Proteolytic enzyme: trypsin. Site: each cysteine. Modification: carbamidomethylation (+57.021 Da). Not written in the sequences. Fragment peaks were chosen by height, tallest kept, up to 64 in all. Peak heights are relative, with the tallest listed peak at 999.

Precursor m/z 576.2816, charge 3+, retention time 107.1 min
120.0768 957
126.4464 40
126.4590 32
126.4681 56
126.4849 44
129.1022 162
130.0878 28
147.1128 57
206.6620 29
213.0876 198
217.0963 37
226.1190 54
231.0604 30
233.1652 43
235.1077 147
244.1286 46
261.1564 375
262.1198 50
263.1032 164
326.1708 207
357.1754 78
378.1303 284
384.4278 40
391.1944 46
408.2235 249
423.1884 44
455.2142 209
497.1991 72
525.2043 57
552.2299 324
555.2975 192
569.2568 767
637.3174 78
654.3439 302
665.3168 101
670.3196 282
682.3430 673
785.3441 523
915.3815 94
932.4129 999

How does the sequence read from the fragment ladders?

The 3+ precursor at m/z 576.2816 corresponds to a neutral mass of 1725.823 Da.

y fragments, read from the C-terminus, starting with one water and one proton (19.018):
y1 147.1128: +128.0950 = K
y2 261.1564: +114.0436 = N
y3 408.2235: +147.0671 = F
y4 555.2975: +147.0740 = F
y5 670.3196: +115.0221 = D
y6 785.3441: +115.0245 = D
y7 932.4129: +147.0688 = F
From the last y ion up to MH+: 794.42 = a gap that this step does not resolve

Here is the b series, read from the N-terminus and starting from a proton (1.007):
b2 213.0876: +212.0803 = possibly D + P (order not shown)
b3 326.1708: +113.0832 = L/I
b4 455.2142: +129.0434 = E
b5 569.2568: +114.0426 = N
b6 682.3430: +113.0862 = L/I

Given the precursor mass, the b ion at 682.3430 and the y ion at 932.4129 break bonds that are 113.08 apart: L/I

Together the steps give <gap 212.0803>LENLLFDDFFNK, with each open stretch written as its mass. L is written for L/I.

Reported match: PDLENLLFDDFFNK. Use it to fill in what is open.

212.0803 Da is PD, whose residues add up to 212.080.
Whole peptide: calculated 1725.825 Da, measured 1725.823.

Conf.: 99%
Ions assigned:
* 129.1022 = y1-H2O
* 130.0878 = y1-NH3
* 147.1128 = y1
* 213.0876 = b2
* 231.0604 = internal DD
* 235.1077 = internal FD-CO
* 244.1286 = y2-NH3
* 261.1564 = y2
* 262.1198 = internal FN
* 263.1032 = internal FD
* 326.1708 = b3
* 357.1754 = internal LEN
* 378.1303 = internal FDD
* 391.1944 = y3-NH3
* 408.2235 = y3
* 455.2142 = b4
* 552.2299 = b5-NH3
* 555.2975 = y4
* 569.2568 = b5
* 654.3439 = a6
* 665.3168 = b6-NH3
* 670.3196 = y5
* 682.3430 = b6
* 785.3441 = y6
* 915.3815 = y7-NH3
* 932.4129 = y7